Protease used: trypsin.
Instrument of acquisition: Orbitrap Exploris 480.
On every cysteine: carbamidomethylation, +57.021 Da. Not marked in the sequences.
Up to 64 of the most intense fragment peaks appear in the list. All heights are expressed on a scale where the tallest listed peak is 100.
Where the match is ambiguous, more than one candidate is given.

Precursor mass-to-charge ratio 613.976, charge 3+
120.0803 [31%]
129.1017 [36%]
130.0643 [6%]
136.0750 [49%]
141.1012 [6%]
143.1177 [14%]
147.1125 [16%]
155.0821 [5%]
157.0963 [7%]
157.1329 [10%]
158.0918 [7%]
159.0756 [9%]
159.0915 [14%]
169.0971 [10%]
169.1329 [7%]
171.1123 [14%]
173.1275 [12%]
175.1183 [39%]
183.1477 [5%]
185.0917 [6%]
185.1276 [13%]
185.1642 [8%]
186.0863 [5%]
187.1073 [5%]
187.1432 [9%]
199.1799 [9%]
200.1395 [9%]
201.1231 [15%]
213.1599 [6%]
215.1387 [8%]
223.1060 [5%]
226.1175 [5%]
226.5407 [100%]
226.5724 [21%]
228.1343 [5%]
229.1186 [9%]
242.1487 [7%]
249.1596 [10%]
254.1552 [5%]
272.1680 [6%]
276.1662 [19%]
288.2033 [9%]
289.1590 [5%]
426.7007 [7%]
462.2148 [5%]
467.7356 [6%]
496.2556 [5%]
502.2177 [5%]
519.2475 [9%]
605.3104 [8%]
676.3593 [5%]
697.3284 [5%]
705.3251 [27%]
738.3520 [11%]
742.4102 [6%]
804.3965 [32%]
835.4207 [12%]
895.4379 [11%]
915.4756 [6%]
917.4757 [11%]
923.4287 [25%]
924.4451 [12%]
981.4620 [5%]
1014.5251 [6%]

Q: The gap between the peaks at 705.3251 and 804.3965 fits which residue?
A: Observed difference: 99.0714. Matching residue: valine (V). Residue mass: 99.0684.

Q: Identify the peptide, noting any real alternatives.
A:
- TGRPYYNAIVWQDTR, probability 99%

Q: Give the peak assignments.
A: 136.0750: Y immonium; 158.0918: b3(2+); 159.0756: b2; 159.0915: W immonium; 175.1183: y1; 276.1662: y2; 426.7007: b7(2+); 462.2148: b8(2+); 502.2177: y4-NH3; 519.2475: y4; 705.3251: y5; 738.3520: b6; 804.3965: y6; 895.4379: a8; 917.4757: y7; 923.4287: b8